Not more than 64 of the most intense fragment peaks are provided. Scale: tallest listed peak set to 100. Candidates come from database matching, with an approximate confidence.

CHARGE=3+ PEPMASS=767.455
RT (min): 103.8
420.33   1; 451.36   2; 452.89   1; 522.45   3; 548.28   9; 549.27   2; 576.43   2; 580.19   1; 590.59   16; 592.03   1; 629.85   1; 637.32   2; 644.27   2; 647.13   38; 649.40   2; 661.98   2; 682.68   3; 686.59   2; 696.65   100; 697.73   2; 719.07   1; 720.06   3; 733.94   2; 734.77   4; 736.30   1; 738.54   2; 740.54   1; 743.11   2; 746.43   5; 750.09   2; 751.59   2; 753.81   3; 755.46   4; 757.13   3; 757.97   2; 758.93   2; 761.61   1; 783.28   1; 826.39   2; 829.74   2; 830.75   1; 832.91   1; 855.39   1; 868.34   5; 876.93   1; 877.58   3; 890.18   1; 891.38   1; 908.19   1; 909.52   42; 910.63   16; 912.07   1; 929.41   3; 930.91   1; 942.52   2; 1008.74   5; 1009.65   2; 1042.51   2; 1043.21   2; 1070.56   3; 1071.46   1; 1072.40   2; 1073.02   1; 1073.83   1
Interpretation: (+304.21)-DLGPLEIHLVPYTPK(+304.21)
Chance of being right: 99%
Other candidates: none found
Matched intensity: 70%
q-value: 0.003
Protein: FYVE, RhoGEF and PH domain-containing protein 6 (FGD6, Q6ZV73)
Order taken from the database: D1-E6, I7-H8, P11-T13
Interpreted peaks: y1 = 451.36, y2 = 548.28, y2 iso1 = 549.27, b8²⁺ = 590.59, b9²⁺ = 647.13, b10²⁺ = 696.65, y5 = 909.52, y5 iso1 = 910.63, b6 = 929.41, y6 = 1008.74, y6 iso1 = 1009.65

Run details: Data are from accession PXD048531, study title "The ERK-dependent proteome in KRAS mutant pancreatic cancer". The biological source of the sample is Homo sapiens. Experimental condition: material: cultured cells; health: pancreatic ductal adenocarcinoma (KRAS mutant); extract: total peptides (global proteome); multiplexed conditions: SCH772984 1 uM vs vehicle (DMSO), 1 h and 24 h; fraction: 15. The proteins had been digested by trypsin. The peptide ions were fragmented by CID; the mass spectrometer was Orbitrap Fusion Lumos. Fragment m/z values are accurate only to about 0.5.